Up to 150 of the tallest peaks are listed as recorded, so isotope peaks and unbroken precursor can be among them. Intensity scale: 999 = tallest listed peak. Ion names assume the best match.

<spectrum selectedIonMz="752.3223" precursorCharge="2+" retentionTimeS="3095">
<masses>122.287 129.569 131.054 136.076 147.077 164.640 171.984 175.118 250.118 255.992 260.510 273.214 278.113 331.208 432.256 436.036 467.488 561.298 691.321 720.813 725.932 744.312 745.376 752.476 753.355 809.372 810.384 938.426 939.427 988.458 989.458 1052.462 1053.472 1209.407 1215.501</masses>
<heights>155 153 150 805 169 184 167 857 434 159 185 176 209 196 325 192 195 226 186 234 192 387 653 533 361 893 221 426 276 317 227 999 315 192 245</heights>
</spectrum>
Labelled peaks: 136.076 [imm. Y], 147.077 [a2], 175.118 [y1], 250.118 [internal-NY-CO], 278.113 [internal-NY], 331.208 [y3], 432.256 [y4], 561.298 [y5], 809.372 [y7], 938.426 [y8], 939.427 [y8 isotope], 1052.462 [y9], 1053.472 [y9 isotope]
Proposed sequence: SSNYNETM(ox)ETGVR - confident, 99%
Mods: oxidation on M8
Mass error: -0.5 ppm
Explained intensity: 53%
Backbone bonds with an ion: 7 of 12
From protein: 2-oxoglutarate dehydrogenase, mitochondrial (TRIADDRAFT_23841, B3RW26)
Precursor neutral mass: 1502.630 Da
Residues the ladder does not order: S1-Y4, T7-M8, G11-V12

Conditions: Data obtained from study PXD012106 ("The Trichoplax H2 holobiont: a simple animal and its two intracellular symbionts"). Taxon: Trichoplax sp. H2. Experimental condition: material: whole animals. enzyme=trypsin. Instrument used: Q Exactive. Fragmentation used: HCD.